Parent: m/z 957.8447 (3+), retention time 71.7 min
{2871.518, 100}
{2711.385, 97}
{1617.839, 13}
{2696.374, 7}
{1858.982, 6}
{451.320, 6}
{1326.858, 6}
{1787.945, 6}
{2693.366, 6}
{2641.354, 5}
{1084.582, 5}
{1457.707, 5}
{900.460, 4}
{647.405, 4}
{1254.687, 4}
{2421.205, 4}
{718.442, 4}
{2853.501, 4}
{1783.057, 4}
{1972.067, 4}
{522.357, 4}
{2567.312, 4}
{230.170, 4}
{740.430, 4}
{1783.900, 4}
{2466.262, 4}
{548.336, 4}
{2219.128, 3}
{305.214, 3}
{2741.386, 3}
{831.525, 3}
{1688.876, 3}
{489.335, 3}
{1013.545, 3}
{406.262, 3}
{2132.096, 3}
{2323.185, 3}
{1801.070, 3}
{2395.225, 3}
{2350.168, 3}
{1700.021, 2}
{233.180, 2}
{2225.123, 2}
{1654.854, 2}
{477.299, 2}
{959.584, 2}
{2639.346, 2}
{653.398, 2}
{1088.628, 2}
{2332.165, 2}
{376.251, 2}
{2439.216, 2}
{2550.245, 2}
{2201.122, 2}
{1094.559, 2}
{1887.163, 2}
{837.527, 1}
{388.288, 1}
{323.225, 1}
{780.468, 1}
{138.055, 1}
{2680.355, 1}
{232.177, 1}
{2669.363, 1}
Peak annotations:
* 2871.518 = prec
* 1617.839 = b12
* 1858.982 = b15
* 451.320 = y1
* 1787.945 = b14
* 1084.582 = y7
* 900.460 = y5
* 647.405 = b4
* 1254.687 = y9
* 2421.205 = b20
* 718.442 = b5
* 1972.067 = b16
* 522.357 = y2
* 740.430 = y4
* 1783.900 = y13
* 2466.262 = y20
* 548.336 = b3
* 2219.128 = b18
* 305.214 = tag ion
* 831.525 = b6
* 1688.876 = b13
* 1013.545 = y6
* 406.262 = b1
* 2132.096 = b17
* 2395.225 = y19
* 2350.168 = b19
* 2225.123 = y17
* 1654.854 = y12
* 477.299 = b2
* 959.584 = b7
* 653.398 = y3
* 1088.628 = b8
* 2332.165 = b19-18
* 2201.122 = b18-18
Peptide call: [+304.2071]-TAAVALQEEREDAVALC[+57.0215]SMAK[+304.2071], confident
Modified residues: a TMTpro tag on the N-terminus, carbamidomethylation on C17 and a TMTpro tag on K21
Elemental formula: C109[13C]14H209N29[15N]4O40S2
Theoretical neutral mass: 2870.5127 Da
Share of listed intensity explained: 55%
Bonds covered: 18 of 20
Precursor neutral mass: 2870.512 Da
Residues whose order the peaks leave open: R10-D12

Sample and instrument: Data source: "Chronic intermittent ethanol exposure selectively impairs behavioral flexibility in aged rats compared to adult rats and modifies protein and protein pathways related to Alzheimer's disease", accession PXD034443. Source species: Rattus norvegicus. Recorded for this sample: material: hippocampus; time: aged (70 weeks old at start); tmt mix: ethanol gavage and water gavage rats; fraction: 21. Peptides were produced with trypsin as the protease. Instrument = Q Exactive HF.